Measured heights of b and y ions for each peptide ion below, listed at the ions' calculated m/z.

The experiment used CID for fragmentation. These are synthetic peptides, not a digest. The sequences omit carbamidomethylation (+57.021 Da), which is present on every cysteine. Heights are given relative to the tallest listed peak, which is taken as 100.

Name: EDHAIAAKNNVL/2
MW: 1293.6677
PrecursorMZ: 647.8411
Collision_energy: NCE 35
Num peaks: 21
382.136 5 b3
453.173 17 b4
457.277 8 y9(2+)
459.256 3 y4
475.738 2 b9(2+)
525.806 47 y10(2+)
532.760 9 b10(2+)
566.257 45 b5
582.294 100 b11(2+)
583.320 55 y11(2+)
587.351 15 y5
637.294 15 b6
658.388 12 y6
708.331 41 b7
729.425 45 y7
836.426 6 b8
842.509 26 y8
913.547 11 y9
950.469 2 b9
1050.605 12 y10
1064.512 3 b10

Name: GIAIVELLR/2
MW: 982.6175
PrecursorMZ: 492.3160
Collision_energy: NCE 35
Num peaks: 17
171.113 15 b2
175.119 10 y1
242.150 30 b3
288.203 26 y2
355.234 38 b4
371.745 4 y6(2+)
401.287 22 y3
407.263 29 y7(2+)
454.302 37 b5
463.805 7 y8(2+)
530.330 44 y4
583.345 11 b6
629.398 100 y5
696.429 25 b7
742.482 30 y6
809.513 15 b8
813.519 55 y7

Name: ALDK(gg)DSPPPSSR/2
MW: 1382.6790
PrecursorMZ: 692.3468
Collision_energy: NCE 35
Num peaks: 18
262.151 3 y2
349.183 2 y3
446.236 19 y4
542.293 25 b4
543.289 37 y5
600.286 26 y10(2+)
640.341 100 y6
657.320 28 b5
727.373 46 y7
744.352 46 b6
841.405 12 b7
842.400 26 y8
938.458 7 b8
1035.510 2 b9
1084.538 1 y9
1122.543 3 b10
1199.565 2 y10
1209.575 5 b11

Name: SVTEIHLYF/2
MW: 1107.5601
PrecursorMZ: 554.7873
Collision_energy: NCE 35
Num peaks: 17
166.086 17 y1
187.108 18 b2
288.155 6 b3
329.150 9 y2
417.198 5 b4
442.234 3 y3
461.737 28 y7(2+)
472.248 31 b8(2+)
511.271 2 y8(2+)
530.282 5 b5
579.293 10 y4
667.341 7 b6
692.377 13 y5
780.425 13 b7
821.419 12 y6
922.467 100 y7
943.488 84 b8

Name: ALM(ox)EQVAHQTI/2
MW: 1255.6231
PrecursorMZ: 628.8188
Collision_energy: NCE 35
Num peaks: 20
233.150 2 y2
332.164 2 b3
361.208 2 y3
461.206 2 b4
498.267 19 y4
512.748 5 b9(2+)
536.758 15 y9(2+)
563.271 100 b10(2+)
569.304 13 y5
589.265 7 b5
593.300 2 y10(2+)
668.373 8 y6
688.333 12 b6
759.371 15 b7
796.431 2 y7
896.429 5 b8
925.474 5 y8
1024.488 6 b9
1072.509 3 y9
1125.536 4 b10

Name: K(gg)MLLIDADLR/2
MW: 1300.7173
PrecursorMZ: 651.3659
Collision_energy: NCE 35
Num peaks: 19
288.203 70 y2
357.223 2 b5(2+)
374.186 30 b2
403.230 6 y3
474.267 20 y4
487.270 54 b3
507.768 2 b8(2+)
530.297 4 y9(2+)
589.294 59 y5
600.354 44 b4
702.378 67 y6
713.438 40 b5
815.462 76 y7
828.465 16 b6
899.502 5 b7
928.546 100 y8
1014.529 51 b8
1059.587 7 y9
1127.613 4 b9

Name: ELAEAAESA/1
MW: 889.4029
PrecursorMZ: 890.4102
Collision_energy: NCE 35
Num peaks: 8
443.214 2 b4
448.204 2 y5
514.251 12 b5
577.246 5 y6
585.288 25 b6
648.284 7 y7
714.330 63 b7
801.362 100 b8

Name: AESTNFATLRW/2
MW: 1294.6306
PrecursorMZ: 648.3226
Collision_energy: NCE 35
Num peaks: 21
201.087 13 b2
205.097 21 y1
288.119 7 b3
361.198 88 y2
389.167 4 b4
454.243 3 y7(2+)
474.282 47 y3
503.210 16 b5
504.767 2 y8(2+)
546.278 100 b10(2+)
548.283 31 y9(2+)
575.330 94 y4
612.804 9 y10(2+)
721.315 18 b7
793.436 59 y6
822.363 9 b8
907.478 36 y7
935.447 23 b9
1008.526 15 y8
1091.548 78 b10
1095.558 48 y9

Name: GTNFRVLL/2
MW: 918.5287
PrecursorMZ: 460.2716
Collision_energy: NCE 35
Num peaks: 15
132.102 4 y1
159.076 6 b2
245.186 17 y2
273.119 2 b3
338.182 2 b6(2+)
344.254 5 y3
381.237 74 y6(2+)
394.724 100 b7(2+)
420.188 9 b4
500.355 14 y4
576.289 14 b5
647.424 15 y5
675.357 28 b6
761.467 28 y6
788.441 73 b7

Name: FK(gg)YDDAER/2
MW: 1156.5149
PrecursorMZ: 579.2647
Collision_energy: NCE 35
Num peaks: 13
175.119 2 y1
304.162 2 y2
375.199 13 y3
390.214 19 b2
490.226 12 y4
505.731 16 y7(2+)
553.277 8 b3
605.253 16 y5
668.304 4 b4
768.316 100 y6
783.331 6 b5
983.411 3 b7
1010.454 1 y7